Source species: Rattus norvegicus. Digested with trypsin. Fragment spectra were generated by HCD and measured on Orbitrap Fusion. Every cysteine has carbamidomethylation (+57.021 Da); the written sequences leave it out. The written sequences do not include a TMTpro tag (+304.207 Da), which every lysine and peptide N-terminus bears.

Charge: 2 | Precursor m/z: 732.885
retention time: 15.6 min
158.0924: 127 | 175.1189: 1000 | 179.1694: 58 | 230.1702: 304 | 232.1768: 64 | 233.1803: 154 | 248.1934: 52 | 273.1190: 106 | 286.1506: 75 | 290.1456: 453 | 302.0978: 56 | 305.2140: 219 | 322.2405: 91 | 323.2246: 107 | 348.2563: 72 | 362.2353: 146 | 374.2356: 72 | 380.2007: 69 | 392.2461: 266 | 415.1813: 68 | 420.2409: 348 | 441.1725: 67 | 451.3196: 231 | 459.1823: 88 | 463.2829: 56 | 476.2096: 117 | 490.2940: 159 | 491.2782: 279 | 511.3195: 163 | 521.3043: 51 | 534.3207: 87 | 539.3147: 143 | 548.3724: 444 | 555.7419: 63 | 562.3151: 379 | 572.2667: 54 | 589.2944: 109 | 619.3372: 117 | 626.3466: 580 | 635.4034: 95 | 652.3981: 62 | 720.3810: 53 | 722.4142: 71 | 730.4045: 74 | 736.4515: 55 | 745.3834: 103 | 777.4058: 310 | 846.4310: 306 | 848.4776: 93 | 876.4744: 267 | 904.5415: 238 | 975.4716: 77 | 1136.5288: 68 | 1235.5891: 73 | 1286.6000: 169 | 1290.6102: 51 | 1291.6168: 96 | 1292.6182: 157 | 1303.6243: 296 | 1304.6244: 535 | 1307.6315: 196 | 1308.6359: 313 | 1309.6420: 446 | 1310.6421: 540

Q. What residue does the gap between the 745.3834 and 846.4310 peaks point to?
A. They sit 101.0476 apart, and that matches threonine (T) (residue mass 101.0477).

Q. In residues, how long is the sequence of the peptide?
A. Number of residues: 11.

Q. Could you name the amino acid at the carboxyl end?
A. It is arginine (R).

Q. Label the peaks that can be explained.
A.
y1-NH3: 158.09
y1: 175.12
y2-NH3: 273.12
y2: 290.15
internal GED: 302.10
tag ion: 305.21
b1: 362.24
internal IGED: 415.18
y4-NH3: 459.18
y4: 476.21
b2: 490.29
y5-NH3: 572.27
y5: 589.29
b3: 619.34
b4: 720.38
y7: 745.38
b5: 777.41
y8: 846.43
a6: 848.48
b6: 876.47
y9: 975.47

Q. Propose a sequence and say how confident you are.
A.
1) GQETGVIGEDR - secure

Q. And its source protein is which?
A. UBL fusion protein SDE2 (Sde2, Q5BJN8), residues 339 to 349.

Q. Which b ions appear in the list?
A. b1, b2, b3, b4, b5 and b6.

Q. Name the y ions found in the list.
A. y1, y2, y4, y5, y7, y8 and y9.